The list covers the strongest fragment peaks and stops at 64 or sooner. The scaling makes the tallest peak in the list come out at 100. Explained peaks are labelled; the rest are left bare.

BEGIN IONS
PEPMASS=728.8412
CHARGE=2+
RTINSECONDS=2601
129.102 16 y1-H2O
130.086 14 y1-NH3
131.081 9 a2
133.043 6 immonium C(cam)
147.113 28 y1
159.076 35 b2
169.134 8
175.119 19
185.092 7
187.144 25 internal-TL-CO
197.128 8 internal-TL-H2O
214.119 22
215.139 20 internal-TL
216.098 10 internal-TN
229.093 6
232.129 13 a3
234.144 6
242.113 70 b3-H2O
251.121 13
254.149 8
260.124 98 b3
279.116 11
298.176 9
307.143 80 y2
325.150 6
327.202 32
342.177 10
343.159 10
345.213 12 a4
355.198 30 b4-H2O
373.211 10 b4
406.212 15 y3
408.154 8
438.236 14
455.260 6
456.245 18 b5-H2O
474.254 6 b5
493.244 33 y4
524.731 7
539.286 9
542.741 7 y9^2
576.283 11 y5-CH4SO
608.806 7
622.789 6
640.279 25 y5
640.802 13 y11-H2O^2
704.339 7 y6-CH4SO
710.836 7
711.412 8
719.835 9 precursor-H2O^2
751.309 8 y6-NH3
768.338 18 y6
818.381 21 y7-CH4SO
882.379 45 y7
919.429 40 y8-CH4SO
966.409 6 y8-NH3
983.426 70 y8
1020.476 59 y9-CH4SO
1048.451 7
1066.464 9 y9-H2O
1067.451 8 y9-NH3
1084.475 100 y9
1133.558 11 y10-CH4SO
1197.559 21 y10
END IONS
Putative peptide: TGTLTTNQM(ox)SVC(cam)K (confidence 99%)
Mods: oxidation on M9 and carbamidomethylation on C12; Error: -1.3 ppm; Backbone bonds with an ion: 11 of 12

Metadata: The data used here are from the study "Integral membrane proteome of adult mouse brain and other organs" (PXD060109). Derived from Mus musculus. Conditions of this sample: genotype: wild type; material: skeletal muscle; extract: integral membrane fraction (carbonate-extracted); time: adult. Digestion protease: trypsin.